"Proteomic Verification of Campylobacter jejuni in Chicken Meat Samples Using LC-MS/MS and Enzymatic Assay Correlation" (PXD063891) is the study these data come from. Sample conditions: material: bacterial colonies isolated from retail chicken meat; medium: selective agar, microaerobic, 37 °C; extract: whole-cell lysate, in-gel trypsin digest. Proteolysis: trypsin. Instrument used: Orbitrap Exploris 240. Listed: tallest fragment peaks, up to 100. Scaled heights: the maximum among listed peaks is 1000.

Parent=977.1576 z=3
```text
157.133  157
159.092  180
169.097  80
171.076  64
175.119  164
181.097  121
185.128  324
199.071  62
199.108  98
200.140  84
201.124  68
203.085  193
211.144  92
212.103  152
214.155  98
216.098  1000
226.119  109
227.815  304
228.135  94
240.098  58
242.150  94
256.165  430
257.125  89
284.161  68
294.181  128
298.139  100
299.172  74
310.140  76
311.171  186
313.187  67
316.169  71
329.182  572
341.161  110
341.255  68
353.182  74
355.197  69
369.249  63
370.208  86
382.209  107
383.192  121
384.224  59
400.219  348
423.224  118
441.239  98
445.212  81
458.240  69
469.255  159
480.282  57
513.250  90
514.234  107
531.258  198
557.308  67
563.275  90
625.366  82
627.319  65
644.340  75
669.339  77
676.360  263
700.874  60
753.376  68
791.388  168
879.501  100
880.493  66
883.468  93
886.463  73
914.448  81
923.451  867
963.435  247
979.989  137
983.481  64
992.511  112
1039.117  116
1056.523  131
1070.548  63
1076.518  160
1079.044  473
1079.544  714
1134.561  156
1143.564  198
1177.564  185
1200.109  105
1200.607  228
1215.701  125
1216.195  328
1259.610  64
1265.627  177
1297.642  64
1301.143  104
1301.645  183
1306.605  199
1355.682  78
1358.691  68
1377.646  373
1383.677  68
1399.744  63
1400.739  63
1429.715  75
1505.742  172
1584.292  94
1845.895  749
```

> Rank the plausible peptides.
TNLAMIEPTIPGWKAETLGDDIAWMR 99%

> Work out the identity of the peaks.
157.133 (internal LA-CO), 159.092 (imm. W), 175.119 (y1), 181.097 (internal PT-H2O), 185.128 (internal LA), 199.071 (b2-NH3), 199.108 (internal PT), 200.140 (internal KA), 203.085 (internal AM), 211.144 (internal IP), 216.098 (b2), 228.135 (internal NL), 299.172 (internal NLA), 311.171 (b3-H2O), 316.169 (internal LAM), 329.182 (b3), 341.161 (internal PGW), 382.209 (b4-H2O), 383.192 (b4-NH3), 400.219 (b4), 445.212 (internal AMIE), 469.255 (internal PGWK), 513.250 (b5-H2O), 514.234 (b5-NH3), 531.258 (b5), 563.275 (y4), 627.319 (b6-NH3), 644.340 (b6), 669.339 (internal PGWKAE), 676.360 (y5), 753.376 (y13^2), 791.388 (y6), 914.448 (y16-H2O^2), 923.451 (y16^2), 963.435 (y8), 979.989 (y17^2), 1076.518 (y9), 1079.044 (y19^2), 1079.544 (y19^2 13C), 1134.561 (y20-H2O^2), 1143.564 (y20^2), 1177.564 (y10), 1200.109 (y21^2), 1200.607 (y21^2 13C), 1265.627 (y22^2), 1301.143 (y23^2), 1301.645 (y23^2 13C), 1306.605 (y11), 1377.646 (y12), 1505.742 (y13), 1845.895 (y16)

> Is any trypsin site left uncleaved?
1 altogether: after K14.